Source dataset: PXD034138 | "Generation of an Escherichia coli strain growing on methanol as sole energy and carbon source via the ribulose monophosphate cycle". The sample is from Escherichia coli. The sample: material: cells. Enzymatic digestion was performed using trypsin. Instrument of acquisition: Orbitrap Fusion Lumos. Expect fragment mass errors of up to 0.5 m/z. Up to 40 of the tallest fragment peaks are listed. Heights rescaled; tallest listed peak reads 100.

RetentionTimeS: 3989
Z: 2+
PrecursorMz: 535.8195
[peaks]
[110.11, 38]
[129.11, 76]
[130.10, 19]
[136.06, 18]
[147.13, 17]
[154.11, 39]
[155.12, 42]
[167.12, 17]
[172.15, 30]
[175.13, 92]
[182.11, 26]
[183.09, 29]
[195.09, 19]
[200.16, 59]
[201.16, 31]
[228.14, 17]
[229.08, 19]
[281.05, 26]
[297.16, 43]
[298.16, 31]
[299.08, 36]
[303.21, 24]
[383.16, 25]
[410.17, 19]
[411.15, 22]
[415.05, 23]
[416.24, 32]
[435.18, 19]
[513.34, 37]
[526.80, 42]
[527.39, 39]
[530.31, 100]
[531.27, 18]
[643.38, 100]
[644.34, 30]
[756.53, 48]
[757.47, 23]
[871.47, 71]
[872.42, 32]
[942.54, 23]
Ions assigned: 175.13 is y1 +R | 303.21 is y2 +K | 416.24 is y3 +L | 530.31 is y4 +N | 643.38 is y5 +L | 756.53 is y6 +L | 871.47 is y7 +D | 942.54 is y8 +A | 200.16 is b2 +QA | 182.11 is b2-H2O | 183.09 is b2-NH3 | 297.16 is b3-H2O | 410.17 is b4-H2O | 411.15 is b4-NH3 | 172.15 is a2 | 526.80 is parent-H2O^2 | 531.27 is y4 M+1 | 644.34 is y5 M+1 | 757.47 is y6 M+1 | 872.42 is y7 M+1
Candidate sequences: {"QADLLNLKR": "secure"}
Modified residues: none
Theoretical neutral mass: 1069.6244 Da
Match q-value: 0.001
Protein match: 5,10-methylenetetrahydrofolate reductase (metF, P0AEZ1)
Location: 163-171
Protein's organism: Escherichia coli
Neutral mass: 1069.624 Da
Cleavage: one end was not made by the enzyme